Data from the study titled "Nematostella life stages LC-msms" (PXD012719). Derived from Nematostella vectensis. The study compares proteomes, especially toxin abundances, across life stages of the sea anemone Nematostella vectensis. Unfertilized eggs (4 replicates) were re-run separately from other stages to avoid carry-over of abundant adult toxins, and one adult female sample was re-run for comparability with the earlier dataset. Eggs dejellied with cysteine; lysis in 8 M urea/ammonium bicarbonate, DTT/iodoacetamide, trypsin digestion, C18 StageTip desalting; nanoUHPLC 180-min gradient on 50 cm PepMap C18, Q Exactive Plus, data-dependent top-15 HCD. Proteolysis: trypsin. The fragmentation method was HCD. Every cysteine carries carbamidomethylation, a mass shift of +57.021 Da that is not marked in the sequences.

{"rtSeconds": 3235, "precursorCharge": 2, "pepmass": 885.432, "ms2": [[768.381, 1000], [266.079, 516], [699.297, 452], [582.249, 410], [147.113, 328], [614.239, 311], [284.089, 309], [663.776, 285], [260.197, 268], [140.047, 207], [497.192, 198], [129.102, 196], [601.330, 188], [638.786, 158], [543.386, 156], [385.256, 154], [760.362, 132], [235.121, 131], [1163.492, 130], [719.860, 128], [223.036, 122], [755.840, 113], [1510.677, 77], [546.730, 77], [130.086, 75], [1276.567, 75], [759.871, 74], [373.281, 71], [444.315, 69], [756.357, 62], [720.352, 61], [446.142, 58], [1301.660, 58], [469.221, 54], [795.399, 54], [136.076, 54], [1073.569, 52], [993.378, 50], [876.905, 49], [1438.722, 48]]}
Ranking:
1. YAPHNNHDYDVALIK 0.99
Monoisotopic mass: 1768.8533 Da
Matched intensity: 59%
Bond coverage: 9 of 14
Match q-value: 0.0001
Protein: Peptidase S1 domain-containing protein (NEMVEDRAFT_v1g236044, A7SX50)
Species: Nematostella vectensis
Order not fixed by the main ion series: Y1-A2, H7-D10
Fragment annotation: 129.102: y(1)-H2O+, 130.086: y(1)-NH3+, 136.076: Imm-Y, 147.113: y(1)+, 235.121: internal PH, 260.197: y(2)+, 373.281: y(3)+, 444.315: y(4)+, 469.221: b(4)+, 543.386: y(5)+, 614.239: b(10)++, 663.776: b(11)++, 699.297: b(12)++, 719.860: y(12)++, 755.840: b(13)++, 759.871: y(13)-NH3++, 768.381: y(13)++, 795.399: y(14)-NH3++, 876.905: parent-NH3++, 1073.569: y(9)+, 1301.660: y(11)+, 1438.722: y(12)+, 1510.677: b(13)+